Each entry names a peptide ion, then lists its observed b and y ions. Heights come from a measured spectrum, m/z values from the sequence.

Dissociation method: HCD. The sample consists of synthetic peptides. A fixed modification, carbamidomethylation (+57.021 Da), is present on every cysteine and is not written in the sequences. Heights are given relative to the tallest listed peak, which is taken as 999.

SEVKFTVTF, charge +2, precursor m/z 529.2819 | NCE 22
moz:166.086, RelativeIntensity:809, ann:y1; moz:217.082, RelativeIntensity:340, ann:b2; moz:267.134, RelativeIntensity:999, ann:y2; moz:316.150, RelativeIntensity:60, ann:b3; moz:366.202, RelativeIntensity:30, ann:y3; moz:396.219, RelativeIntensity:30, ann:b7^2;
moz:444.245, RelativeIntensity:20, ann:b4; moz:446.742, RelativeIntensity:250, ann:b8^2; moz:591.314, RelativeIntensity:40, ann:b5; moz:614.318, RelativeIntensity:20, ann:y5; moz:692.361, RelativeIntensity:100, ann:b6; moz:742.413, RelativeIntensity:120, ann:y6;
moz:791.430, RelativeIntensity:699, ann:b7; moz:841.482, RelativeIntensity:310, ann:y7; moz:892.477, RelativeIntensity:529, ann:b8

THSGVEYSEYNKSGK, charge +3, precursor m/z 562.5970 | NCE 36
moz:147.113, RelativeIntensity:120, ann:y1; moz:204.134, RelativeIntensity:130, ann:y2; moz:239.114, RelativeIntensity:999, ann:b2; moz:291.166, RelativeIntensity:380, ann:y3; moz:326.146, RelativeIntensity:170, ann:b3; moz:348.687, RelativeIntensity:100, ann:y6^2;
moz:383.167, RelativeIntensity:150, ann:b4; moz:419.261, RelativeIntensity:240, ann:y4; moz:431.190, RelativeIntensity:40, ann:b8^2; moz:456.725, RelativeIntensity:80, ann:y8^2; moz:482.236, RelativeIntensity:480, ann:b5; moz:533.304, RelativeIntensity:400, ann:y5;
moz:538.256, RelativeIntensity:70, ann:y9^2; moz:577.243, RelativeIntensity:30, ann:b10^2; moz:602.778, RelativeIntensity:60, ann:y10^2; moz:611.278, RelativeIntensity:789, ann:b6; moz:696.367, RelativeIntensity:649, ann:y6; moz:724.339, RelativeIntensity:40, ann:y13^2;
moz:774.342, RelativeIntensity:180, ann:b7; moz:825.410, RelativeIntensity:320, ann:y7; moz:861.374, RelativeIntensity:70, ann:b8; moz:912.442, RelativeIntensity:440, ann:y8; moz:990.416, RelativeIntensity:60, ann:b9; moz:1075.505, RelativeIntensity:210, ann:y9;
moz:1204.548, RelativeIntensity:80, ann:y10

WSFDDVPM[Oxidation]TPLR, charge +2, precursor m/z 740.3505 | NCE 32
moz:175.119, RelativeIntensity:40, ann:y1; moz:274.119, RelativeIntensity:160, ann:b2; moz:365.699, RelativeIntensity:90, ann:y6^2; moz:385.256, RelativeIntensity:90, ann:y3; moz:421.187, RelativeIntensity:10, ann:b3; moz:486.303, RelativeIntensity:50, ann:y4;
moz:536.214, RelativeIntensity:50, ann:b4; moz:633.339, RelativeIntensity:30, ann:y5; moz:651.241, RelativeIntensity:40, ann:b5; moz:730.392, RelativeIntensity:999, ann:y6; moz:750.309, RelativeIntensity:20, ann:b6; moz:829.460, RelativeIntensity:180, ann:y7;
moz:944.487, RelativeIntensity:150, ann:y8; moz:1059.514, RelativeIntensity:150, ann:y9; moz:1206.582, RelativeIntensity:210, ann:y10; moz:1293.614, RelativeIntensity:150, ann:y11

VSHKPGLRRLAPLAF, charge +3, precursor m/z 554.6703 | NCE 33
moz:166.086, RelativeIntensity:430, ann:y1; moz:187.108, RelativeIntensity:90, ann:b2; moz:237.123, RelativeIntensity:100, ann:y2; moz:324.167, RelativeIntensity:80, ann:b3; moz:438.264, RelativeIntensity:10, ann:b8^2; moz:447.260, RelativeIntensity:30, ann:y4;
moz:452.262, RelativeIntensity:50, ann:b4; moz:516.315, RelativeIntensity:20, ann:b9^2; moz:557.348, RelativeIntensity:20, ann:y10^2; moz:605.875, RelativeIntensity:999, ann:y11^2; moz:608.375, RelativeIntensity:20, ann:b11^2; moz:656.902, RelativeIntensity:20, ann:b12^2;
moz:669.922, RelativeIntensity:839, ann:y12^2; moz:713.444, RelativeIntensity:200, ann:b13^2; moz:738.452, RelativeIntensity:619, ann:y13^2; moz:748.962, RelativeIntensity:230, ann:b14^2; moz:781.968, RelativeIntensity:559, ann:y14^2; moz:787.482, RelativeIntensity:30, ann:y7